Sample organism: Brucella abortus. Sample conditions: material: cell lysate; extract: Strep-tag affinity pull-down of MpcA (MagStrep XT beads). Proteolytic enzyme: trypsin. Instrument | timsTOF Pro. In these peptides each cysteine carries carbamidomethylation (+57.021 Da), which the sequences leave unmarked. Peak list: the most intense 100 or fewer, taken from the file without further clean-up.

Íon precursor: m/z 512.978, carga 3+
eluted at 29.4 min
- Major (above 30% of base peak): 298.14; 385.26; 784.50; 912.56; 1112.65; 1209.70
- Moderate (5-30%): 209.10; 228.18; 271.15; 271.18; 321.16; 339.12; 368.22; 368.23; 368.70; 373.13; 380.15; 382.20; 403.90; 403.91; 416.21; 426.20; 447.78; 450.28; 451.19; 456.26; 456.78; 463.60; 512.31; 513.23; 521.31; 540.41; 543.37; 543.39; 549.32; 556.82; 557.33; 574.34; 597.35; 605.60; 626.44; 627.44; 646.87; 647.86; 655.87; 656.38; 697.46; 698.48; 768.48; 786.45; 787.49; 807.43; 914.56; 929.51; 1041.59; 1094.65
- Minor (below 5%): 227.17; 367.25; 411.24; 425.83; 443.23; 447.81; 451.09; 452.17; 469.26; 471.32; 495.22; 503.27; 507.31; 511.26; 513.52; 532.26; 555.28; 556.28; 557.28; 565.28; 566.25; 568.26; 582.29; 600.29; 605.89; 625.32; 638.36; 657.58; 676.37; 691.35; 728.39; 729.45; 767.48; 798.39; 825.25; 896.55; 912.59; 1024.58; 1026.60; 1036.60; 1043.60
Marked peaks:
385.26,y3
626.44,y5
697.46,y6
784.50,y7
912.56,y8
456.78,y8^2
1041.59,y9
521.31,y9^2
1112.65,y10
556.82,y10^2
1209.70,y11
655.87,y12^2
227.17,b2
1024.58,b10
271.18,y2-NH3
367.25,y3-H2O
368.23,y3-NH3
767.48,y7-NH3
447.78,y8-H2O^2
1094.65,y10-H2O
646.87,y12-H2O^2
507.31,prec-NH3^3
298.14,internal-PAE
426.20,internal-PAEQ
513.23,internal-PAEQS
656.38,y12^2+i
Peptide: LLTPAEQSAIKPLR, probability 99%
Mods: none
Molecular formula: C69H121N19O20
Matched intensity: 50%
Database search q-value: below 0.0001
Protein: Hypothetical peptidase (BruAb1_1746, Q57BC0)
Position in protein: 428-441
Organism: Brucella abortus
Residues the ladder does not order: P12-R14